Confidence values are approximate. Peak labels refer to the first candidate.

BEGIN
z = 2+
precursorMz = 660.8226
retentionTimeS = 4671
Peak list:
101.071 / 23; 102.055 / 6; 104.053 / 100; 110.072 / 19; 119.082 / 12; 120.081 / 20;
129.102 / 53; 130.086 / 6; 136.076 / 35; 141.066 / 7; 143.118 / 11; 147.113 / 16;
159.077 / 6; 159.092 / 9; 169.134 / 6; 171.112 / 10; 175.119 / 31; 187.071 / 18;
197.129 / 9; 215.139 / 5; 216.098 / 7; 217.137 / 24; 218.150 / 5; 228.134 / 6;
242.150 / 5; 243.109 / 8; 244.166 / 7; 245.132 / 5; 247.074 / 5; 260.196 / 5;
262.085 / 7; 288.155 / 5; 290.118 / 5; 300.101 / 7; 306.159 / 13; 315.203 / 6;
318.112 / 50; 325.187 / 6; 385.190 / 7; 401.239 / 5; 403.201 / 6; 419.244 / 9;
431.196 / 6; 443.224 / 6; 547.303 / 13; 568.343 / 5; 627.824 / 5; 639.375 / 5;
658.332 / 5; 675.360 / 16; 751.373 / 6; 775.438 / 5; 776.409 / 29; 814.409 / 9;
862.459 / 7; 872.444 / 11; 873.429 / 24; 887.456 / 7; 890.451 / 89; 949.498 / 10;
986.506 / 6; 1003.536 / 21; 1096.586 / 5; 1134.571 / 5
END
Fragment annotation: 175.119 -> y1; 306.159 -> y2; 419.244 -> y3; 547.303 -> y4; 675.360 -> y5; 776.409 -> y6; 890.451 -> y7; 1003.536 -> y8; 1134.571 -> y9; 187.071 -> b2; 318.112 -> b3; 431.196 -> b4; 658.332 -> y5-NH3; 872.444 -> y7-H2O; 873.429 -> y7-NH3; 986.506 -> y8-NH3; 300.101 -> b3-H2O; 159.077 -> a2; 290.118 -> a3; 403.201 -> a4; 216.098 -> int NT; 217.137 -> int MI-CO; 228.134 -> int IN; 242.150 -> int QL; 245.132 -> int MI; 247.074 -> int DM; 101.071 -> imm(Q); 104.053 -> imm(M)
Suggested sequence: ADMINTQQLMR (0.99)
PTMs: none
Monoisotopic mass: 1319.6326 Da
Precursor error: -1.5 ppm
Bond coverage: 9 of 10
Protein: Uncharacterized protein (NEMVEDRAFT_v1g158412, A7RGP8)
Species: Nematostella vectensis
Residues the ladder does not order: A1-D2

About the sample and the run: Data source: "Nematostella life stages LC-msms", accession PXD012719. The sample is from Nematostella vectensis. Proteolysis was carried out with trypsin. The spectra come from Q Exactive, and fragmentation was by HCD.